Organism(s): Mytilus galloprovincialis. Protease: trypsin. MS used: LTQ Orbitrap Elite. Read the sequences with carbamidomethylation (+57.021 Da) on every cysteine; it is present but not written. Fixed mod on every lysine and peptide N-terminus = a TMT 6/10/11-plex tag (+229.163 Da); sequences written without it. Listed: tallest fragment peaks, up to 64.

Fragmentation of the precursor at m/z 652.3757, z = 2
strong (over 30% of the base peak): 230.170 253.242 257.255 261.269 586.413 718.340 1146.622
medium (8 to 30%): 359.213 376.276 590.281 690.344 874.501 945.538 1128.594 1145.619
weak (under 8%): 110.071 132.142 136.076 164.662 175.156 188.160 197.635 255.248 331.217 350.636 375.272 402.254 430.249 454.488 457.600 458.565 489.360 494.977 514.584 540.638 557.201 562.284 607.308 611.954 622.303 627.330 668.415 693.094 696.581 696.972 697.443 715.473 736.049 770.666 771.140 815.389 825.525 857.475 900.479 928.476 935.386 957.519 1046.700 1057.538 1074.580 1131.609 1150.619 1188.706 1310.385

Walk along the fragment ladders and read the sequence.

The precursor, m/z 652.3757 with charge state 2+, has neutral mass 1302.737 Da.

y series, C-terminal end first, starting from the mass of water plus a proton (19.018):
y1 376.276: +357.258 = K(+229.16)
y2 489.360: +113.084 = L/I
y3 586.413: +97.053 = P
y5 874.501: +288.088 = a gap that may be C(+57.02) + Q (this step gives no order)
y6 945.538: +71.037 = A
From the last y ion up to MH+: 358.21 = E with the terminal +229.16

b series, reading in from the N-terminus, initial value a proton (1.007):
b1 359.213: +358.206 = E with the terminal +229.16
b2 430.249: +71.036 = A
b3 590.281: +160.032 = C(+57.02)
b4 718.340: +128.059 = Q
b5 815.389: +97.049 = P
b6 928.476: +113.087 = L/I
Subtracting water and the last b ion from MH+: 357.26 = K(+229.16)

The peptide that matches is EACQPLK, with a calculated mass of 1302.737 Da. Telling L from I takes more than these masses.

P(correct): 0.99
Identified fragments:
m/z 230.170: whole tag
m/z 331.217: a1
m/z 359.213: b1
m/z 376.276: y1
m/z 402.254: a2
m/z 430.249: b2
m/z 489.360: y2
m/z 562.284: a3
m/z 586.413: y3
m/z 590.281: b3
m/z 690.344: a4
m/z 697.443: y4-NH3
m/z 718.340: b4
m/z 815.389: b5
m/z 857.475: y5-NH3
m/z 874.501: y5
m/z 900.479: a6
m/z 928.476: b6
m/z 945.538: y6